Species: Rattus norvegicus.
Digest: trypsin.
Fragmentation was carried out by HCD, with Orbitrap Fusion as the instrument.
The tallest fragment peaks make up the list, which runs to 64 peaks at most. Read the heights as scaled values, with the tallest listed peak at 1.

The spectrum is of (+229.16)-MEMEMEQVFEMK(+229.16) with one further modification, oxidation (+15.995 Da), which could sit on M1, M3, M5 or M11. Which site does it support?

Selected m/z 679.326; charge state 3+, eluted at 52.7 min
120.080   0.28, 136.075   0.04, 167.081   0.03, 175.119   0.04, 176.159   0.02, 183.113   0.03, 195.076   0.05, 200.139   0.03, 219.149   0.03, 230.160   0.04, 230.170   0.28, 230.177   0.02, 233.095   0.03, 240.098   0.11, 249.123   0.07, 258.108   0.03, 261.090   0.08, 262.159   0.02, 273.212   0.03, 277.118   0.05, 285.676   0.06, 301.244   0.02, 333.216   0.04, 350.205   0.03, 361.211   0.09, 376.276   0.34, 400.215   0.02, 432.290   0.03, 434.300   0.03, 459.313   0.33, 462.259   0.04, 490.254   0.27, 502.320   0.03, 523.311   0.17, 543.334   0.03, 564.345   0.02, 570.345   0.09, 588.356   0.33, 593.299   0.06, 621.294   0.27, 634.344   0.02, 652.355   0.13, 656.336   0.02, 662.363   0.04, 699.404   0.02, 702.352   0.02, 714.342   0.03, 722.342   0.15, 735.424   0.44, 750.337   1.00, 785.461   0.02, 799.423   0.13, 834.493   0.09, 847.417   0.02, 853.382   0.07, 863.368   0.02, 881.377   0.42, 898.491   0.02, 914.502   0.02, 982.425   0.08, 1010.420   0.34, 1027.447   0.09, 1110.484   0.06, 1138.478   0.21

The site of modification is M11; the peptide is (+229.16)-MEMEMEQVFEM(+15.99)K(+229.16). Compatible with b5 at 881.377, b6 at 1010.420 and b7 at 1138.478: M11. Not compatible: M5. A modification at M11 accounts for b4 at 750.337, b5 at 881.377 and b6 at 1010.420, whereas one at M3 does not. b4 at 750.337, b5 at 881.377 and b6 at 1010.420 will fit M11 but will not fit M1.

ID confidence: almost certain
Annotated peaks:
120.08: imm F
230.16: y2-CH4SO²⁺
230.17: tag ion
233.10: internal-EM-CO
240.10: internal-EQ-H2O
249.12: internal-FE-CO
258.11: internal-EQ
261.09: internal-EM
262.16: y2²⁺
277.12: internal-FE
333.22: a1
361.21: b1
376.28: y1
400.22: y4²⁺
459.31: y2-CH4SO
462.26: a2
490.25: b2
523.31: y2
588.36: y3-CH4SO
593.30: a3
621.29: b3
634.34: y3-H2O
652.36: y3
722.34: a4
735.42: y4-CH4SO
750.34: b4
799.42: y4
834.49: y5-CH4SO
853.38: a5
863.37: b5-H2O
881.38: b5
898.49: y5
982.43: a6
1010.42: b6
1110.48: a7
1138.48: b7